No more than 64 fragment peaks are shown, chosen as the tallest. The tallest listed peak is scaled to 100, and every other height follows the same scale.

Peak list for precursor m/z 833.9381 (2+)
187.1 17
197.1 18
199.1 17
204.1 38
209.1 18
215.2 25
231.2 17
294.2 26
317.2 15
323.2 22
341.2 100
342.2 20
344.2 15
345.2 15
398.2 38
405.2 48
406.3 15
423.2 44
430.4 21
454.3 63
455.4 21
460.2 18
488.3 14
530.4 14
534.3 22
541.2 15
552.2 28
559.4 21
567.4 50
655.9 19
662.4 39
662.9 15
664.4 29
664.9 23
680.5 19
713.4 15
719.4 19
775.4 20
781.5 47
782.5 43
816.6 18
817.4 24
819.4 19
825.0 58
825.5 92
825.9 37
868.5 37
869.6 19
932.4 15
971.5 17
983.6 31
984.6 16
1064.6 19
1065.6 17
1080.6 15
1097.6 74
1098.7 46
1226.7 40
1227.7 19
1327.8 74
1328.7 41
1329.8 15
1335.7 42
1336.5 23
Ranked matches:
- EPITENDSTIIIHGK: 0.99
Modified residues: none; Matched intensity: 52%; Bond coverage: 11 of 14; Taxon: Nitrosopumilus maritimus; Neutral mass: 1665.862 Da; Order not fixed by the main ion series: E1-I3, G14-K15
Fragment matches:
y3: 341.2
y10: 1097.6
y12: 1327.8
y4: 454.3
prec-H2O^2+: 825.0
y5: 567.4
y7: 781.5
y10 13C: 1098.7
b4-H2O: 423.2
y12 13C: 1328.7
y11: 1226.7
y2: 204.1
y8: 868.5
y9: 983.6
y12^2+: 664.4
b5-H2O: 552.2
y3-H2O: 323.2
y4 13C: 455.4
y8 13C: 869.6
y11 13C: 1227.7
y6: 680.5
b2-H2O: 209.1
y2-NH3: 187.1
a2: 199.1
y9 13C: 984.6
y10-NH3: 1080.6

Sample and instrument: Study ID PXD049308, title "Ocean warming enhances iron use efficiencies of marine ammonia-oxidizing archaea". The specimen is from Nitrosopumilus maritimus SCM1. Sample details: strain: SCM1; material: whole cells; medium: trace metal clean medium with 1 mM ammonia. enzyme=trypsin. MS instrument: Orbitrap Fusion. Expect fragment mass errors of up to 0.5 m/z.